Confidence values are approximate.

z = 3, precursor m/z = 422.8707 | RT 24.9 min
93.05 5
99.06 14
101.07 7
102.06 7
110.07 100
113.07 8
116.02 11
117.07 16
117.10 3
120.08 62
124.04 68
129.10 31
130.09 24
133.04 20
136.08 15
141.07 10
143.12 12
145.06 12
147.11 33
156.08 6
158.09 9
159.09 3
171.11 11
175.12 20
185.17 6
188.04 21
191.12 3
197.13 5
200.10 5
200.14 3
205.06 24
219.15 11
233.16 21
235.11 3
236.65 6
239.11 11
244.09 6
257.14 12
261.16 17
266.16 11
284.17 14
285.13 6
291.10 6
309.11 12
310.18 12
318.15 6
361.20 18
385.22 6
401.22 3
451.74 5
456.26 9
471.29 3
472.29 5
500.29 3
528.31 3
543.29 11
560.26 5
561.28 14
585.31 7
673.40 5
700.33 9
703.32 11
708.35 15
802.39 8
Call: GM[Oxidation]IFVC[Carbamidomethyl]SATHK [99%]
Modifications: oxidation on M2 and carbamidomethylation on C6
Intensity explained: 44%
Bonds covered: 9 of 10
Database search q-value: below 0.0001
Measured neutral mass: 1265.590 Da
Residues whose order the peaks leave open: G1-M2
Peak assignments:
110.07: imm(H)
120.08: imm(F)
129.10: y(1)-H2O
130.09: y(1)-NH3
133.04: imm(C(cam))
141.07: b(2)-CH4SO
147.11: y(1)
205.06: b(2)
266.16: y(2)-H2O
284.17: y(2)
318.15: b(3)
385.22: y(3)
401.22: b(4)-CH4SO
456.26: y(4)
500.29: b(5)-CH4SO
543.29: y(5)
703.32: y(6)
802.39: y(7)

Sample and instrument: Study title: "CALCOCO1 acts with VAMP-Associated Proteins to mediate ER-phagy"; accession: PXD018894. Derived from Homo sapiens. Experimental condition: strain: Flp-In T-REx HEK293; material: cell lysate; genotype: stable expression of EGFP-CALCOCO1; treatment: bait: EGFP-CALCOCO1; extract: GFP immunoprecipitate. Proteins were proteolysed with trypsin. MS/MS on Q Exactive, fragmentation by HCD.